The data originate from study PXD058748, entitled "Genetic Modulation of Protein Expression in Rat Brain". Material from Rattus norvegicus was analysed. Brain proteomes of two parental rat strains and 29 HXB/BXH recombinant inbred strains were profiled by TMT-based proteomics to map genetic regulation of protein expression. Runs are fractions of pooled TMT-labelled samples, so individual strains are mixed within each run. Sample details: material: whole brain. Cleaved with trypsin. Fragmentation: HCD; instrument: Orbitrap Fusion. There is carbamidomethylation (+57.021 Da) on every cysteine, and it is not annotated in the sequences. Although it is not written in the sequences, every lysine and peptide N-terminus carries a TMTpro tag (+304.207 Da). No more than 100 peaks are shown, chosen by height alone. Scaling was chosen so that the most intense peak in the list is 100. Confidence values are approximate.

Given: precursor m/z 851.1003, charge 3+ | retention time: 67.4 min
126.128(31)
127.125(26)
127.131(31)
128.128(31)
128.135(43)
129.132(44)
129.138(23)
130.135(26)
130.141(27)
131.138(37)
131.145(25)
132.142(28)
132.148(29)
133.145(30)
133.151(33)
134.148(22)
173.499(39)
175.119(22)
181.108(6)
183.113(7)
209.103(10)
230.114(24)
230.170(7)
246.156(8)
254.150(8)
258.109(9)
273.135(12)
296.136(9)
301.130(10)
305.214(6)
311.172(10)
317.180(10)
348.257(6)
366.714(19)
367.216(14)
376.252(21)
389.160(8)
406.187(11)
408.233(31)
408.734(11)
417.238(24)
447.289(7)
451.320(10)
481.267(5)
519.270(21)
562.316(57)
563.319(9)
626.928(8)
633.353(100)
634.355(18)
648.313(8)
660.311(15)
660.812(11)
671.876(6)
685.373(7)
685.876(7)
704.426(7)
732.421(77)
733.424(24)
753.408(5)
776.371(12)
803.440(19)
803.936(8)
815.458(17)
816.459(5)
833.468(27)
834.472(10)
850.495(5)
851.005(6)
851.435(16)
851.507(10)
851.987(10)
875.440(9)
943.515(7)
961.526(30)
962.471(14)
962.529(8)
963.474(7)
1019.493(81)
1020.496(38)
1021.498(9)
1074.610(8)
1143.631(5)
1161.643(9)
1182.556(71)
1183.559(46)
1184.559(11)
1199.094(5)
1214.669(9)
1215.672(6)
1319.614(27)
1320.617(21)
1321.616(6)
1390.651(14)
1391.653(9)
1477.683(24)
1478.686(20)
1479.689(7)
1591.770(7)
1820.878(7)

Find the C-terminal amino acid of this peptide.
Arginine (R).

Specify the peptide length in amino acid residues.
A total of 21 residues.

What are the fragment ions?
175.119 [y1 +R], 246.156 [y2 +A], 406.187 [y3 +C], 519.270 [y4 +I], 648.313 [y5 +E], 776.371 [y6 +Q], 875.440 [y7 +V], 962.471 [y8 +S], 1019.493 [y9 +G], 1182.556 [y10 +Y], 1319.614 [y11 +H], 660.311 [y11++], 1390.651 [y12 +A], 1477.683 [y13 +S], 376.252 [b1 +A], 447.289 [b2 +A], 562.316 [b3 +D], 633.353 [b4 +A], 732.421 [b5 +V], 833.468 [b6 +T], 961.526 [b7 +Q], 1074.610 [b8 +I], 1161.643 [b9 +S], 685.373 [b11++ +AH], 389.160 [y3-NH3], 815.458 [b6-H2O], 943.515 [b7-H2O], 1143.631 [b9-H2O], 1214.669 [b10-H2O], 348.257 [a1], 704.426 [a5], 181.108 [internal AH-CO], 209.103 [internal AH], 230.114 [internal TQ], 258.109 [internal QE], 273.135 [internal HY-CO], 296.136 [internal SAH], 301.130 [internal HY], 305.214 [intact tag], 126.128 [reporter ion], 127.125 [reporter ion], 127.131 [reporter ion], 128.128 [reporter ion], 128.135 [reporter ion], 129.132 [reporter ion], 129.138 [reporter ion], 130.135 [reporter ion], 130.141 [reporter ion], 131.138 [reporter ion], 131.145 [reporter ion], 132.142 [reporter ion], 132.148 [reporter ion], 133.145 [reporter ion], 133.151 [reporter ion], 134.148 [reporter ion], 563.319 [b3 iso1], 634.355 [b4 iso1], 660.812 [y11++ iso1], 685.876 [b11++ iso1], 733.424 [b5 iso1], 816.459 [b6-H2O iso1], 834.472 [b6 iso1], 962.529 [b7 iso1], 963.474 [y8 iso1], 1020.496 [y9 iso1], 1021.498 [y9 iso2], 1183.559 [y10 iso1], 1184.559 [y10 iso2], 1215.672 [b10-H2O iso1], 1320.617 [y11 iso1], 1321.616 [y11 iso2], 1391.653 [y12 iso1], 1478.686 [y13 iso1], 1479.689 [y13 iso2]

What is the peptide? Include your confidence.
AADAVTQISAHYGSVQEICAR - 99%

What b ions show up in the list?
b1, b2, b3, b4, b5, b6, b7, b8, b9 and b11.

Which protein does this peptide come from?
Plasma membrane calcium-transporting ATPase 4 (Atp2b4, Q64542), residues 37 to 57; number of other genes with the same peptide: 1.